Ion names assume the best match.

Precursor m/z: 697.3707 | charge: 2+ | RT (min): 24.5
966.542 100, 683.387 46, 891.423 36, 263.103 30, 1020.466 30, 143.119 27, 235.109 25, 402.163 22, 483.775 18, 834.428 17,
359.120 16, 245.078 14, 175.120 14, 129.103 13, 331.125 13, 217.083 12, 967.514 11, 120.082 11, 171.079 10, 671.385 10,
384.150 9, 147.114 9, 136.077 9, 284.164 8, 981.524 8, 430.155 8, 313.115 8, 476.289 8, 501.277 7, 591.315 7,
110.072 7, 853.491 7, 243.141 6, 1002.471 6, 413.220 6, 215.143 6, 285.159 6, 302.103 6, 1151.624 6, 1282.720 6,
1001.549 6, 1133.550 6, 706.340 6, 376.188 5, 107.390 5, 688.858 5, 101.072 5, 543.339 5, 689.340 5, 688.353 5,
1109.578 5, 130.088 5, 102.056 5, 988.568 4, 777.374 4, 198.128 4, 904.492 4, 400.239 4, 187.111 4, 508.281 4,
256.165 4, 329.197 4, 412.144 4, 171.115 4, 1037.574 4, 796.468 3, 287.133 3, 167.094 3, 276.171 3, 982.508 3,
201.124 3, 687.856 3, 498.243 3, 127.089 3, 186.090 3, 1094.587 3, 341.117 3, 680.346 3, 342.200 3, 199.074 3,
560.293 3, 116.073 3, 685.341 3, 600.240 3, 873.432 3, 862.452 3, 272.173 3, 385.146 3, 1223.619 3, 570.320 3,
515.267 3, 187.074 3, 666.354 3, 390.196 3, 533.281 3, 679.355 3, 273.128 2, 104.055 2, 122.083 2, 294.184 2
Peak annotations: [(101.072, "Q immonium"), (120.082, "F immonium"), (136.077, "Y immonium"), (143.119, "a1"), (171.115, "b1"), (175.120, "y1"), (285.159, "b2"), (413.220, "b3"), (543.339, "y5"), (560.293, "b4"), (671.385, "y7"), (688.353, "parent-H2O^2+"), (688.858, "parent-NH3^2+"), (706.340, "b5-NH3"), (981.524, "y9"), (1109.578, "y10"), (1223.619, "y11")]
Top hit: [Carbamidomethyl]-INQFYGAPTAVR (40%)
Observed mass: 1392.727 Da

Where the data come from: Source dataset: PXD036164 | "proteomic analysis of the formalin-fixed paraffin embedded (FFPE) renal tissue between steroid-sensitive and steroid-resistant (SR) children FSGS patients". The biological source of the sample is Homo sapiens. Sample details: material: kidney biopsy, formalin-fixed paraffin-embedded; clinical group: focal segmental glomerulosclerosis (children). The enzyme used for digestion was trypsin. Acquisition details: instrument Q Exactive HF, fragmentation HCD.